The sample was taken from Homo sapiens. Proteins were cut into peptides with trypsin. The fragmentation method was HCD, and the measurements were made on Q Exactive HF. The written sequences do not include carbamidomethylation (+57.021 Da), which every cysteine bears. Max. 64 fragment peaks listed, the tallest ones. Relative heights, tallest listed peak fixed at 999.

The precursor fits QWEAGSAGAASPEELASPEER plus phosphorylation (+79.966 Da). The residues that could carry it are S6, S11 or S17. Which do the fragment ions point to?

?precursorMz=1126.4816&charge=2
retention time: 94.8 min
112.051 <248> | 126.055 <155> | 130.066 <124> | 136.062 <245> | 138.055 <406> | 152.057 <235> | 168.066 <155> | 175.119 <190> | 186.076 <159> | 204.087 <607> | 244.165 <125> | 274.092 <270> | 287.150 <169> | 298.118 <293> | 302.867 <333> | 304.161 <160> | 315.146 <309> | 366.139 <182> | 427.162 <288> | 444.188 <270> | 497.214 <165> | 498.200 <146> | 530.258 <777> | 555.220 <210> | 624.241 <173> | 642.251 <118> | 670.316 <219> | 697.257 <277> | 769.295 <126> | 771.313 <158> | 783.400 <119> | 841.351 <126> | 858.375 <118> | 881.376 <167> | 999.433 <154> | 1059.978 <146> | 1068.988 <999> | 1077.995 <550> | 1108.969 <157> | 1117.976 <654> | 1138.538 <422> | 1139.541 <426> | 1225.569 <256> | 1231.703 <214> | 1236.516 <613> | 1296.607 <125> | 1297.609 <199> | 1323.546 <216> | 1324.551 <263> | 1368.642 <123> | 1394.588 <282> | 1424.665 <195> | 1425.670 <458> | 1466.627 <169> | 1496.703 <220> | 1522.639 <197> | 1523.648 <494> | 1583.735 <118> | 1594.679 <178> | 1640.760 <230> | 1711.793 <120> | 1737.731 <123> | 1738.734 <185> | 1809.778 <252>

Agreement with y5 at 697.257, y7 at 881.376 and y10 at 1236.516 is found for S17 but not for S11. Agreement with y5 at 697.257, y10 at 1236.516 and y12 at 1394.588 is found for S17 but not for S6. QWEAGSAGAASPEELAS(+79.97)PEER, modified at S17.

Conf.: 0.99
Fragment assignments:
ion	m/z
y1	175.119
a2	287.150
b2-17	298.118
y2	304.161
b2	315.146
b3-17	427.162
b3	444.188
b4-18	497.214
b4-17	498.200
y4	530.258
b5-17	555.220
b6-17	642.251
y6-98	670.316
y5	697.257
y7-98	783.400
b9-17	841.351
b9	858.375
y7	881.376
prec-17^2+	1117.976
y10-98	1138.538
y10-98 M+1	1139.541
y11-98	1225.569
y10	1236.516
y12-98	1296.607
y11	1323.546
y11 M+1	1324.551
y12	1394.588
y14-98	1424.665
y14	1522.639
y17	1737.731
y17 M+1	1738.734